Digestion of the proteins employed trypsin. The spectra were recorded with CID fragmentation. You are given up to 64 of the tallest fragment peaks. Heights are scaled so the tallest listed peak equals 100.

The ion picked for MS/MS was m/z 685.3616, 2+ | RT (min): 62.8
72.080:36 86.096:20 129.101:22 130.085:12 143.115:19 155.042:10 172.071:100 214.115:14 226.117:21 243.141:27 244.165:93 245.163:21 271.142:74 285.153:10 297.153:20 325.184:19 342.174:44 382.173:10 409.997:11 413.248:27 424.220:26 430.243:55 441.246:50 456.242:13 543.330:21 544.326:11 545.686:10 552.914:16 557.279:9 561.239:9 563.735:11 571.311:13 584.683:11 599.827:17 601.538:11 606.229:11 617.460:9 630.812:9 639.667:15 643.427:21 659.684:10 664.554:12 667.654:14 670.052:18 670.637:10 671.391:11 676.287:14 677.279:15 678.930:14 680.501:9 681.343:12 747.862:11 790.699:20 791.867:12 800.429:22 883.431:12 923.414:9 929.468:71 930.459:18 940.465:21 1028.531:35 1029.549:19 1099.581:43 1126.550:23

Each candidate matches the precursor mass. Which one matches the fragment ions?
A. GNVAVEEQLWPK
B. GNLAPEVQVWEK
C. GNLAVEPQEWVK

The peptide is GNVAVEEQLWPK (A). Matched b and y ions: 15 for A, 4 for B and 4 for C.

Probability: 0.99
Identified fragments: imm(V) at 72.08, imm(L/I) at 86.10, y1-H2O at 129.10, y1-NH3 at 130.09, b2-NH3 at 155.04, b2 at 172.07, a3 at 243.14, y2 at 244.17, b3 at 271.14, internal-NVA at 285.15, b4 at 342.17, a5 at 413.25, b5-NH3 at 424.22, y3 at 430.24, b5 at 441.25, y7-H2O(2+) at 456.24, y4 at 543.33, y10(2+) at 599.83, y5 at 671.39, y6 at 800.43, y7 at 929.47, b9 at 940.47, y8 at 1028.53, y9 at 1099.58, b10 at 1126.55